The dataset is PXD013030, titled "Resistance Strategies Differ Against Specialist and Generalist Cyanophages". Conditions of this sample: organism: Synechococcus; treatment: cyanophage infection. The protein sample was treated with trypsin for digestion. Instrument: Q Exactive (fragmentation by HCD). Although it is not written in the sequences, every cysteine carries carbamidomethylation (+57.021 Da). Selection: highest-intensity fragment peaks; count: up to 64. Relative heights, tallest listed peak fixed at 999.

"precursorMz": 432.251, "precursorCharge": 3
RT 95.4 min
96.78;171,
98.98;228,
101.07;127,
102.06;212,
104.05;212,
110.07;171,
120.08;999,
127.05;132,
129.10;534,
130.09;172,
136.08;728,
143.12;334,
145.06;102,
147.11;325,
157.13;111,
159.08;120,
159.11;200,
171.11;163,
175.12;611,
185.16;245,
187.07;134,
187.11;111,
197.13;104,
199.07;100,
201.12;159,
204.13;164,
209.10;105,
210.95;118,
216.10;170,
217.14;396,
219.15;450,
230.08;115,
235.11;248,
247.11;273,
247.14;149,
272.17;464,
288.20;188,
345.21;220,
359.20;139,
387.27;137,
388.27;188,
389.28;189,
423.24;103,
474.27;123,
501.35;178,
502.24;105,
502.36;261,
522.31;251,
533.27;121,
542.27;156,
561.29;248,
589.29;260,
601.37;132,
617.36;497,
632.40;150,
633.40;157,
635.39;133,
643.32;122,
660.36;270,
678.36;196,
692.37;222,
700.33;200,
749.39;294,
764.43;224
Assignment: AHTLVIVESPTK (90%)
Elemental formula: C58H99N15O18
Theoretical neutral mass: 1293.7293 Da
Matched intensity: 19%
Order taken from the database: A1-H2, T3-L4, E8-S9, P10-T11
Matched peaks: 102.06 = Imm-E, 110.07 = Imm-H, 129.10 = y1-H2O, 130.09 = y1-NH3, 147.11 = y1, 209.10 = b2, 345.21 = y3, 423.24 = b4, 522.31 = b5, 561.29 = y5, 635.39 = b6, 660.36 = y6